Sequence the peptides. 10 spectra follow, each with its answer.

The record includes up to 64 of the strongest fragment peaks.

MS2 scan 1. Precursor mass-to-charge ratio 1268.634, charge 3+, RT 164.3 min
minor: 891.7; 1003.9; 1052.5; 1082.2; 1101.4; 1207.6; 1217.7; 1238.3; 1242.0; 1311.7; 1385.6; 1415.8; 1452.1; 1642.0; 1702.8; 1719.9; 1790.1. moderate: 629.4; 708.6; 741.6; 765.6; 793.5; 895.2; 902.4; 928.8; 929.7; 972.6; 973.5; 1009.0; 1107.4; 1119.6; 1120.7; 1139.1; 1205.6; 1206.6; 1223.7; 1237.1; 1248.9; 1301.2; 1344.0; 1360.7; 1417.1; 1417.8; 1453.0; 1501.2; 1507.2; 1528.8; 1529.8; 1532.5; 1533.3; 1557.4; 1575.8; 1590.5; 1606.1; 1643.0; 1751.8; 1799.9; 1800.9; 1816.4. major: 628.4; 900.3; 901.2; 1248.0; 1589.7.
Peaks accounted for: 628.4 [y5]; 741.6 [y6 +L]; 972.6 [y8 +AC[+57.0215]]; 1119.6 [y9 +F]; 1360.7 [y11 +IQ]; 900.3 [y15++]; 928.8 [y16++ +G]; 1009.0 [y17++ +C[+57.0215]]; 1082.2 [y18++ +M[+15.9949]]; 793.5 [b5]; 1205.6 [b9]; 1415.8 [b11 +PL]; 708.6 [b11++]; 1528.8 [b12 +I]; 1642.0 [b13 +L]; 895.2 [b14++ +M[+15.9949]]; 1003.9 [b16++ +C[+57.0215]G]; 1417.1 [b23++]; 1452.1 [b24++ +A]; 1532.5 [b25++ +C[+57.0215]]; 629.4 [y5 isotope]; 973.5 [y8 isotope]; 1120.7 [y9 isotope]; 1206.6 [b9 isotope]; 1529.8 [b12 isotope]
Leading candidate: [+229.1629]-DHLPTPGEEPLILM[+15.9949]C[+57.0215]GPPPM[+15.9949]IQFAC[+57.0215]LPNLER
Reliability: 99%
Alternative assignments: none
Modifications: a TMT 6/10/11-plex tag on the N-terminus, oxidation on M14, carbamidomethylation on C15, oxidation on M20 and carbamidomethylation on C25
Calculated monoisotopic mass: 3802.8758 Da
Taxon: Mus musculus
Order not fixed by the main ion series: D1-T5, P6-E9, P10-L11, P17-M20, I21-Q22, P27-R31

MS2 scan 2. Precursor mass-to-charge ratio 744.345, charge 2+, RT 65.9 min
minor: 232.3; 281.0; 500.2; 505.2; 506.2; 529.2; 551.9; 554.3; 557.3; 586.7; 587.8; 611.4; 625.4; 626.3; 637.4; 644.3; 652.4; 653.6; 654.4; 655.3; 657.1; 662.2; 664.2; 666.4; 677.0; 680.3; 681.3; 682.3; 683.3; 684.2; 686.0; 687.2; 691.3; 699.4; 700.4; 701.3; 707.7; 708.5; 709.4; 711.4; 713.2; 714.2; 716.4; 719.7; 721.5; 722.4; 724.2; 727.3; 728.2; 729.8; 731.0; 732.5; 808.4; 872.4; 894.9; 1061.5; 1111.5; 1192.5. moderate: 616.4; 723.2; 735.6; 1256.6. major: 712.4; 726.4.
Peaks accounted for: 232.3 [y2 +GR]; 616.4 [y6]; 872.4 [b5]; 1256.6 [b9]; 735.6 [prec-H2O++]
Leading candidate: [+229.1629]-M[+15.9949]YGC[+57.0215]DVGLDGR
Reliability: 90%
Alternative assignments: none
Modifications: a TMT 6/10/11-plex tag on the N-terminus, oxidation on M1 and carbamidomethylation on C4
Calculated monoisotopic mass: 1486.6747 Da
Order not fixed by the main ion series: M1-D5, V6-D9, G10-R11

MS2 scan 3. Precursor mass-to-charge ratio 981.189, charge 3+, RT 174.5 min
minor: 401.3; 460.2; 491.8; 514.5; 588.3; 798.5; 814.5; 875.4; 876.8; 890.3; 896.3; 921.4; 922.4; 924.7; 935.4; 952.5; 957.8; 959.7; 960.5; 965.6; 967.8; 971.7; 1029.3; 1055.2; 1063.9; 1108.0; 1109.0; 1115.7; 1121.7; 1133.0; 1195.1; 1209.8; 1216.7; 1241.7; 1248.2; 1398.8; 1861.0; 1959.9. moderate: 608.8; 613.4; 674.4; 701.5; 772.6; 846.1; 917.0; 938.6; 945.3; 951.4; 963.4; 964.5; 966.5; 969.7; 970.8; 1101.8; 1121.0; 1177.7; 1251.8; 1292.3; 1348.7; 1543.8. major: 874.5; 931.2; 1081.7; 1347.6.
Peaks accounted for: 460.2 [y4]; 588.3 [y5 +Q]; 701.5 [y6 +I]; 814.5 [y7 +I]; 491.8 [y9++ +PA]; 1081.7 [y10 +V]; 1251.8 [y12 +GI]; 1398.8 [y13 +F]; 1101.8 [b7]; 1216.7 [b8 +D]; 608.8 [b8++]; 1347.6 [b9 +M]; 674.4 [b9++]; 1543.8 [b11 +PV]; 772.6 [b11++]; 846.1 [b12++ +F]; 1861.0 [b14 +GI]; 931.2 [b14++]; 1959.9 [b15 +V]; 1029.3 [b16++ +P]; 1121.0 [b18++ +AI]; 1177.7 [b19++ +I]; 1241.7 [b20++ +Q]; 1292.3 [b21++ +T]; 613.4 [b3-H2O]; 874.5 [b5 or b13++]; 1348.7 [b9 isotope]
Leading candidate: [+229.1629]-LQC[+57.0215]ENVQDMPVFGIVPAIIQTPSR
Reliability: 99%
Alternative assignments: none
Modifications: a TMT 6/10/11-plex tag on the N-terminus and carbamidomethylation on C3
Calculated monoisotopic mass: 2940.5404 Da
Taxon: Mus musculus
Order not fixed by the main ion series: L1-Q7, P10-V11, G13-I14, P22-R24

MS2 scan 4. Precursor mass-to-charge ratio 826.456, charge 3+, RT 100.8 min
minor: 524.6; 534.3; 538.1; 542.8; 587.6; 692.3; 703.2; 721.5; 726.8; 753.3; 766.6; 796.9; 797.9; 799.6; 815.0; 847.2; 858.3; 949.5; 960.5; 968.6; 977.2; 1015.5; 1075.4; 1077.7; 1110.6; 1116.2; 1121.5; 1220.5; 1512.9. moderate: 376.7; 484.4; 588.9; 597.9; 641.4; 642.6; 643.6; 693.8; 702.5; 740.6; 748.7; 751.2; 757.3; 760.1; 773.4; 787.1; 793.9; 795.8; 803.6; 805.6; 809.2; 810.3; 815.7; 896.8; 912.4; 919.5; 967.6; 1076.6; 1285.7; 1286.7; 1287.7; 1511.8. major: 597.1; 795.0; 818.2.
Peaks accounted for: 641.4 [y4]; 967.6 [y7 +PTQ]; 484.4 [y7++]; 597.1 [y9++ +PQ]; 858.3 [y15++]; 1075.4 [b9]; 1285.7 [b11 +PL]; 643.6 [b11++]; 949.5 [y7-H2O]; 642.6 [y4 isotope]; 968.6 [y7 isotope]
Leading candidate: [+229.1629]-YGAQNPSGAPLPQPTQPAPK[+229.1629]
Reliability: 90%
Alternative assignments: none
Modifications: a TMT 6/10/11-plex tag on the N-terminus and a TMT 6/10/11-plex tag on K20
Calculated monoisotopic mass: 2476.3480 Da
Taxon: Mus musculus
Order not fixed by the main ion series: Y1-N5, P6-A9, P10-L11, P12-Q13, P14-Q16, P17-K20

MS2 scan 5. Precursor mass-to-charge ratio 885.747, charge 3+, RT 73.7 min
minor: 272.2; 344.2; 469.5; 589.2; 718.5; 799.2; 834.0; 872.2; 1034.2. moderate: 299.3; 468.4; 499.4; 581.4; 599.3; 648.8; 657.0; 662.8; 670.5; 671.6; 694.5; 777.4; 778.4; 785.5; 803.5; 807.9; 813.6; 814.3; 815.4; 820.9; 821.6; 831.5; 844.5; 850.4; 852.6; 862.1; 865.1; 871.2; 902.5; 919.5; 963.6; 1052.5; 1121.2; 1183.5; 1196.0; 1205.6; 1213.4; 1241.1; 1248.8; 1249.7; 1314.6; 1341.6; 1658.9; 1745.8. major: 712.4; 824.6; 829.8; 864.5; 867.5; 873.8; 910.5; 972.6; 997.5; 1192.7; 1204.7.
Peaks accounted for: 272.2 [y2 +PR]; 712.4 [y7]; 813.6 [y8 +T]; 910.5 [y9 +P]; 997.5 [y10 +S]; 499.4 [y10++]; 1341.6 [y13 +DQT]; 671.6 [y13++]; 1034.2 [y20++]; 589.2 [b3 +[+229.1629]-TEE]; 902.5 [b6 +PES]; 1314.6 [b10]; 1658.9 [b13 +DQT]; 829.8 [b13++]; 1745.8 [b14 +S]; 873.8 [b14++]; 972.6 [b16++ +PT]; 1192.7 [b21++]; 1241.1 [b22++ +P]; 864.5 [b14-H2O++]; 963.6 [b16-H2O++]
Leading candidate: [+229.1629]-TEEPESPESVDQTSPTPGDGNPR
Reliability: 90%
Alternative assignments: none
Modifications: a TMT 6/10/11-plex tag on the N-terminus
Calculated monoisotopic mass: 2654.2147 Da
Taxon: Mus musculus
Order not fixed by the main ion series: T1-E3, P4-S6, P7-V10, D11-T13, P17-N21

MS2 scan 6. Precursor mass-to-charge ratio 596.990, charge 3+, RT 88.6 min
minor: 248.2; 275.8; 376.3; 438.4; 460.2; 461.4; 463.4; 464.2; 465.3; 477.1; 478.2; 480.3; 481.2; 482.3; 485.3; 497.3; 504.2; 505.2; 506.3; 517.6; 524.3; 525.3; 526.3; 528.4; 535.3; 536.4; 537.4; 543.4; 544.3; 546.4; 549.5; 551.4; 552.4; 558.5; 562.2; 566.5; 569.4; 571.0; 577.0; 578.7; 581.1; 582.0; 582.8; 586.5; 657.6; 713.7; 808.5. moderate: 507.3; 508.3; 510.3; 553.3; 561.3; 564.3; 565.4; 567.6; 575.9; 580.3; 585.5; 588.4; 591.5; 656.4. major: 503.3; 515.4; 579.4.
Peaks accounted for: 567.6 [y10++]; 543.4 [b3 +[+229.1629]-LEA]; 656.4 [b4 +I]; 515.4 [a3]; 544.3 [b3 isotope]
Leading candidate: [+229.1629]-LEAIPNSGLDHTHR
Reliability: 90%
Alternative assignments: none
Modifications: a TMT 6/10/11-plex tag on the N-terminus
Calculated monoisotopic mass: 1787.9481 Da
Taxon: Mus musculus
Order not fixed by the main ion series: L1-A3, P5-R14

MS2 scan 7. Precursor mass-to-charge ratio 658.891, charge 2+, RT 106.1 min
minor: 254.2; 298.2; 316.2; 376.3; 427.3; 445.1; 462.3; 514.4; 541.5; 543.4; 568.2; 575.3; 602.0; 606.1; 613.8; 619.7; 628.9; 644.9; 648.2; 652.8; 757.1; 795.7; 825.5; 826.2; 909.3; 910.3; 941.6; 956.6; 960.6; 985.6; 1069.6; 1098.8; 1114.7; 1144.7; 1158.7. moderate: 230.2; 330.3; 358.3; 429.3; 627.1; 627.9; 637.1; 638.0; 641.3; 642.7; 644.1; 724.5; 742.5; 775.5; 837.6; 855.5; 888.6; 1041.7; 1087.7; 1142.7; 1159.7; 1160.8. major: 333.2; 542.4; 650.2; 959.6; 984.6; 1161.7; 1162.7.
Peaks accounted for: 333.2 [y3 +GTR]; 462.3 [y4 +E]; 575.3 [y5 +L]; 775.5 [y7 +LS]; 888.6 [y8 +L]; 959.6 [y9 +A]; 358.3 [b1 +[+229.1629]-Q]; 429.3 [b2 +A]; 542.4 [b3 +L]; 742.5 [b5 +LS]; 855.5 [b6 +L]; 984.6 [b7 +E]; 1041.7 [b8 +G]; 1142.7 [b9 +T]; 316.2 [y3-NH3]; 941.6 [y9-H2O]; 724.5 [b5-H2O]; 837.6 [b6-H2O]; 330.3 [a1]; 514.4 [a3]; 956.6 [a7]; 1114.7 [a9]; 650.2 [prec-H2O++]; 543.4 [b3 isotope]; 960.6 [y9 isotope]; 985.6 [b7 isotope]
Leading candidate: [+229.1629]-QALLSLEGTR
Reliability: 99%
Alternative assignments: none
Modifications: a TMT 6/10/11-plex tag on the N-terminus
Calculated monoisotopic mass: 1315.7663 Da
Taxon: Mus musculus
Order not fixed by the main ion series: L4-S5

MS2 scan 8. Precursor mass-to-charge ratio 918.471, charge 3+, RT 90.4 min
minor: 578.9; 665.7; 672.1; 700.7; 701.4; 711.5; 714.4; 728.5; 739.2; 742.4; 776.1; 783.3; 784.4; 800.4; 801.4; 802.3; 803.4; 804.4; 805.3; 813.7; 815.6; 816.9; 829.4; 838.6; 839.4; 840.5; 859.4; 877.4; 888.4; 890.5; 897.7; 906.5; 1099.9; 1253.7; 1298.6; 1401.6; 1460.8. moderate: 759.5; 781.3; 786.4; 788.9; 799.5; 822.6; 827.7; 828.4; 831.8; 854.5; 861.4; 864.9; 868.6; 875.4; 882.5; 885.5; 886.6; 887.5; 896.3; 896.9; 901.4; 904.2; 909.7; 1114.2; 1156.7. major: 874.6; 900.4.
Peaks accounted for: 1156.7 [y8]; 578.9 [y8++]; 822.6 [y12++]; 799.5 [b12++]; 827.7 [b13++ +G]; 1114.2 [b16++ +SQK[+229.1629]]; 788.9 [b17+++ +H]; 831.8 [b18+++ +E]
Leading candidate: [+229.1629]-ELGTLHTEETQEGSQK[+229.1629]HEEL
Reliability: 90%
Alternative assignments: none
Modifications: a TMT 6/10/11-plex tag on the N-terminus and a TMT 6/10/11-plex tag on K16
Calculated monoisotopic mass: 2752.3921 Da
Taxon: Mus musculus
Order not fixed by the main ion series: E1-E8, E9-E12, S14-K16, E19-L20

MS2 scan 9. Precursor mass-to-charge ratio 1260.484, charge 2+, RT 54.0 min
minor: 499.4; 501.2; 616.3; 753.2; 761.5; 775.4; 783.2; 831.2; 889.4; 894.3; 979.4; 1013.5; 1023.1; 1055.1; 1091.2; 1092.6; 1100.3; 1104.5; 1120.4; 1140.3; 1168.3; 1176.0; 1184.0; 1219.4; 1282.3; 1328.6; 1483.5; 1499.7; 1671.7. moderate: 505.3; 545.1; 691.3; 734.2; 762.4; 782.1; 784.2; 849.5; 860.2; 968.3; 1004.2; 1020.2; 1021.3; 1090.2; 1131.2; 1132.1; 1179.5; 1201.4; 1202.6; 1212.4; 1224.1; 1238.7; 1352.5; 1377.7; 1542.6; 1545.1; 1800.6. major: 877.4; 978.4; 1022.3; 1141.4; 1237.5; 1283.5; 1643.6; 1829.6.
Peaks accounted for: 849.5 [y8]; 978.4 [y9 +E]; 1237.5 [y12 +GSD]; 1352.5 [y13 +D]; 1483.5 [y14 +M]; 1643.6 [y15 +C[+57.0215]]; 1829.6 [y17 +AD]; 505.3 [b2 +[+229.1629]-C[+57.0215]D]; 691.3 [b4 +AD]; 762.4 [b5 +A]; 877.4 [b6 +D]; 1168.3 [b8 +C[+57.0215]M]; 1283.5 [b9 +D]; 1542.6 [b12 +GSD]; 1671.7 [b13 +E]; 1800.6 [b14 +E]; 1219.4 [y12-H2O]; 1140.3 [a8]; 979.4 [y9 isotope]; 1238.7 [y12 isotope]
Leading candidate: [+229.1629]-C[+57.0215]DADADC[+57.0215]MDGSDEEAC[+57.0215]GTGVR
Reliability: 99%
Alternative assignments: none
Modifications: a TMT 6/10/11-plex tag on the N-terminus, carbamidomethylation on C1, carbamidomethylation on C7 and carbamidomethylation on C16
Calculated monoisotopic mass: 2518.9508 Da
Taxon: Mus musculus
Order not fixed by the main ion series: C1-D2, A3-D4, G10-D12, A15-R21

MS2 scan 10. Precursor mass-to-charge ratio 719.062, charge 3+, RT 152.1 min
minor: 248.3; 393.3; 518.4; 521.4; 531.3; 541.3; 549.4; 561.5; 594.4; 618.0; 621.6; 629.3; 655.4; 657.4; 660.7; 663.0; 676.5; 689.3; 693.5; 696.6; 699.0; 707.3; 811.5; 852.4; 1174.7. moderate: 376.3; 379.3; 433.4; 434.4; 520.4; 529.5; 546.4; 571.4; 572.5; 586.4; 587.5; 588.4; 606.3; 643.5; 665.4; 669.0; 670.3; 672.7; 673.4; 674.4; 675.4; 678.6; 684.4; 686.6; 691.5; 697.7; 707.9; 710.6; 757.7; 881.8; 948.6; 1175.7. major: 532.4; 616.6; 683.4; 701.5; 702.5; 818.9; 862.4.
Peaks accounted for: 376.3 [y1 +K[+229.1629]]; 433.4 [y2 +G]; 520.4 [y3 +S]; 683.4 [y4 +Y]; 811.5 [y5 +Q]; 1174.7 [b8]; 616.6 [b9++ +G]; 818.9 [b12++ +LQY]; 862.4 [b13++ +S]; 665.4 [y4-H2O]; 529.5 [b7-H2O++]; 434.4 [y2 isotope]; 521.4 [y3 isotope]; 684.4 [y4 isotope]
Leading candidate: [+229.1629]-EEMELTLVGLQYSGK[+229.1629]
Reliability: 90%
Alternative assignments: none
Modifications: a TMT 6/10/11-plex tag on the N-terminus and a TMT 6/10/11-plex tag on K15
Calculated monoisotopic mass: 2154.1648 Da
Order not fixed by the main ion series: E1-V8

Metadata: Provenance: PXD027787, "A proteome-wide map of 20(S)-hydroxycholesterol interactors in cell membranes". Taxon: Mus musculus. The enzyme used for digestion was trypsin. How were the ions fragmented? By CID. Fragments were measured at unit resolution, so match them within 0.5 m/z.